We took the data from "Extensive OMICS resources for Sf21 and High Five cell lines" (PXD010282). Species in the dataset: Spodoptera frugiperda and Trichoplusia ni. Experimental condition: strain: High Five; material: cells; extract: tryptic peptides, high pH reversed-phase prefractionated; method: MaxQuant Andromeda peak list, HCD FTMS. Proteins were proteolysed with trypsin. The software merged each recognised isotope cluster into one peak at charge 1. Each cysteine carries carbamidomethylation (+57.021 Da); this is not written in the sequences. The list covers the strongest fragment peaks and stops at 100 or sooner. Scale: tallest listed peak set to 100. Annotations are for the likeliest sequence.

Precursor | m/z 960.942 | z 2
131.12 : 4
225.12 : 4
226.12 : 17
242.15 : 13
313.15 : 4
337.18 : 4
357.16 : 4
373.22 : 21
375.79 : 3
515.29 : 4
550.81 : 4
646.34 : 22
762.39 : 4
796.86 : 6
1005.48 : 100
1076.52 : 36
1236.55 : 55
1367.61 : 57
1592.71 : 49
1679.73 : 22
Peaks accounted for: b2-NH3 at 225.12, PQ internal at 226.12, b2 at 242.15, PQM internal at 357.16, y3 at 373.22, y5 at 515.29, y6 at 646.34, y14++ at 796.86, y9 at 1005.48, y10 at 1076.52, y11 at 1236.55, y12 at 1367.61, y14 at 1592.71, y15 at 1679.73
Best match: IQSPQMCAPFDMAAPTR
Confidence: very high, 99%
Mods: only the fixed ones | Formula: C81H129N23O25S3 | Share of listed intensity explained: 95% | Bond coverage: 9 of 16 | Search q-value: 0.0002 | Protein match: 1-phosphatidylinositol 4,5-bisphosphate phosphodiesterase gamma (LOC113505041, A0A7E5WSW5) | Order taken from the database: I1-Q2, P4-Q5, P9-D11, P15-R17